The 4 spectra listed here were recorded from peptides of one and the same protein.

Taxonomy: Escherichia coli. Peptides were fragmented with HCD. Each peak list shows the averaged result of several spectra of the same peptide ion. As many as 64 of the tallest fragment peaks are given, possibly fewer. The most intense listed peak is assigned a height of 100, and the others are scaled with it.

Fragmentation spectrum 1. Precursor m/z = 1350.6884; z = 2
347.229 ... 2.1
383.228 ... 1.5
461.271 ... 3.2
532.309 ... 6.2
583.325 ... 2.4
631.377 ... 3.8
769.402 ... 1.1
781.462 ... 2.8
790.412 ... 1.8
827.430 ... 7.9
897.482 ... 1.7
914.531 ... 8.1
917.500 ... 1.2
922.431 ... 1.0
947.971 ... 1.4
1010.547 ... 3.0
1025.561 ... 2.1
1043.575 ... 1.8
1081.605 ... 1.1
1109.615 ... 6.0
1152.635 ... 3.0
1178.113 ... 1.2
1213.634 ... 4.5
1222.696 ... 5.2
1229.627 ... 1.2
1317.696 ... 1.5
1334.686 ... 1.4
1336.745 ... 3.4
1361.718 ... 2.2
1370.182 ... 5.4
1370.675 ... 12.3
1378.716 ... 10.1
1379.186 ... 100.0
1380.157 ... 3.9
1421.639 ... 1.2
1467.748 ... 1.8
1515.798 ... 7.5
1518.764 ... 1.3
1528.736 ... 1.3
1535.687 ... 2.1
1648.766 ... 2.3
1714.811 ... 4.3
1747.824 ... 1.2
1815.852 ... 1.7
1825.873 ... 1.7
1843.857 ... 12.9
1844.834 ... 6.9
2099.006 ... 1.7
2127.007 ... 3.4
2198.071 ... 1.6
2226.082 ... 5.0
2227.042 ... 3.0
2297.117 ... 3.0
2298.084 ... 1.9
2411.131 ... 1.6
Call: AMEAPLRQIVLNC[+31.9898]GEEPSVVANTVK
Assignment confidence: confident
Fragment ions: {"914.531": "y9", "532.309": "y5", "1109.615": "b10", "1222.696": "b11", "631.377": "y6", "1336.745": "b12", "461.271": "y4", "1010.547": "b9", "1025.561": "y10-H2O", "347.229": "y3", "1043.575": "y10", "1229.627": "y12", "769.402": "b7", "1081.605": "a10"}

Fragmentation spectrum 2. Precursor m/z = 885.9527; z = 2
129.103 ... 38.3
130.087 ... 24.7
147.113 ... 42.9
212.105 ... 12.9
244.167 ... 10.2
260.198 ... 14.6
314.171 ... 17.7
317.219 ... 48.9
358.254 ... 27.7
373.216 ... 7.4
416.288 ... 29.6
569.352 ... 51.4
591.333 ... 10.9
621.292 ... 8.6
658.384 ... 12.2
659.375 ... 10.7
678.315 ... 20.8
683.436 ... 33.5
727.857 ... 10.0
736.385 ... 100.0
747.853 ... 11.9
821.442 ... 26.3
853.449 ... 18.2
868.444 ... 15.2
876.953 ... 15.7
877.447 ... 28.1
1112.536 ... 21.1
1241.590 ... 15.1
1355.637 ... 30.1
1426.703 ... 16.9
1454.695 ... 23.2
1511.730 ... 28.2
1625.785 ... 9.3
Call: LADLRGQNEDQ[+0.9840]NVGIK
Assignment confidence: fairly confident
Fragment ions: {"736.385": "y13++", "569.352": "b5", "317.219": "y3", "147.113": "y1", "129.103": "y1-H2O", "1355.637": "b12", "416.288": "y4", "1511.730": "b14", "877.447": "p-NH3++", "130.087": "y1-NH3", "1454.695": "b13", "1112.536": "b10", "678.315": "b12++", "1426.703": "a13", "876.953": "p-H2O++", "1241.590": "b11", "260.198": "y2", "747.853": "b14-NH3++", "659.375": "y6", "727.857": "b13++", "621.292": "b11++"}

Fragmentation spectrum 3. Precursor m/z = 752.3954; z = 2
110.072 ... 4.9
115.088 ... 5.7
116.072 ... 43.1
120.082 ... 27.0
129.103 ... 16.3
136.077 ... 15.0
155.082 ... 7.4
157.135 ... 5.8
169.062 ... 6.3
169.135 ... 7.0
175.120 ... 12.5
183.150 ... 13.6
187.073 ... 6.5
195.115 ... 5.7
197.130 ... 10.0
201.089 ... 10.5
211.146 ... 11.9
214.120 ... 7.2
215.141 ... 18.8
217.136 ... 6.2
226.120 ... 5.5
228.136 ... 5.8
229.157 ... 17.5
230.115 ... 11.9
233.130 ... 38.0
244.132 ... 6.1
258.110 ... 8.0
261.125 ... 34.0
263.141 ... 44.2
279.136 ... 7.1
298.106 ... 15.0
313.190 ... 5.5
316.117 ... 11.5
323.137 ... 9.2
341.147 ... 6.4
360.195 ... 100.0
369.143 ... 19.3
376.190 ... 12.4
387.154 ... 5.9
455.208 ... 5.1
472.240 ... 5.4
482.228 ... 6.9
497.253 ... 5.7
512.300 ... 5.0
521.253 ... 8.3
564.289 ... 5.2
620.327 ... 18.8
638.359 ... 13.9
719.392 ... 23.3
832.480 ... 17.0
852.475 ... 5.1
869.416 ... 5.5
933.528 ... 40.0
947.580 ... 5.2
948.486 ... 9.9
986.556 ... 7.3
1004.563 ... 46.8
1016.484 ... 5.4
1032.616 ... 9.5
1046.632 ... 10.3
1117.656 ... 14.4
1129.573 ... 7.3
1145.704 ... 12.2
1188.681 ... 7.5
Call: EGEALATLVVNTMR
Assignment confidence: confident
Fragment ions: {"1004.563": "y9", "933.528": "y8", "719.392": "y6", "369.143": "b4-H2O", "620.327": "y5", "832.480": "y7", "298.106": "b3-H2O", "1117.656": "y10", "175.120": "y1", "316.117": "b3", "521.253": "y4", "258.110": "internal-GEA", "1188.681": "y11", "986.556": "y9-H2O", "482.228": "b5-H2O", "187.073": "b2", "169.062": "b2-H2O", "387.154": "b4", "313.190": "internal-VVN"}

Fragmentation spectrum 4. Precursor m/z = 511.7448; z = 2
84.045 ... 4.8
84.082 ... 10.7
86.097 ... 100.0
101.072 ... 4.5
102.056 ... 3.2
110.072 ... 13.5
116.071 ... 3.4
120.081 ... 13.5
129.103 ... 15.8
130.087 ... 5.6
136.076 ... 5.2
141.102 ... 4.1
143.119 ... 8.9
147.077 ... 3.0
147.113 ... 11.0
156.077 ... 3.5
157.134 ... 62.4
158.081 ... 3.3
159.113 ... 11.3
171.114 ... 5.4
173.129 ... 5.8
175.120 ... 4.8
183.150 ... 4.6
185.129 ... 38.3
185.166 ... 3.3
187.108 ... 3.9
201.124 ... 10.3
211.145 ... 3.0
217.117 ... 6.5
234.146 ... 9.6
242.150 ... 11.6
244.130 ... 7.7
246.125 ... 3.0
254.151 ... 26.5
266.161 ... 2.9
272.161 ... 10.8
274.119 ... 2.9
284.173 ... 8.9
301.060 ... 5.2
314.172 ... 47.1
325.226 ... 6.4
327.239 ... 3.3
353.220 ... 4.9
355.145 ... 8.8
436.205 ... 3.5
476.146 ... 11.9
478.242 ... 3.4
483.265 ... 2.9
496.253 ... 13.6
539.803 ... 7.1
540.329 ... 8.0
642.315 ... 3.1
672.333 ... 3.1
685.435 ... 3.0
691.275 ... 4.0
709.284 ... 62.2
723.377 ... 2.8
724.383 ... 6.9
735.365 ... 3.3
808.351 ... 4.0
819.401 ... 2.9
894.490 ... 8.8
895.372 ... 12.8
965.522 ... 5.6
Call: ALSVPC[+15.9949]SDSK
Assignment confidence: confident
Fragment ions: {"86.097": "imm(L/I)", "157.134": "a2", "185.129": "b2", "254.151": "b3-H2O", "129.103": "y1-H2O", "147.113": "y1", "272.161": "b3", "84.082": "imm(K-NH3)", "234.146": "y2", "217.117": "y2-NH3", "130.087": "y1-NH3", "353.220": "b4-H2O", "436.205": "y4"}

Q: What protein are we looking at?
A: Chaperonin GroEL (groEL, P0A6F5).

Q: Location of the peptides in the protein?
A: ALSVPCSDSK (133-142), EGEALATLVVNTMR (255-268), LADLRGQNEDQNVGIK (426-441), AMEAPLRQIVLNCGEEPSVVANTVK (446-470).

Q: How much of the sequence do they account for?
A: A total of 65 of 548 residues (12%).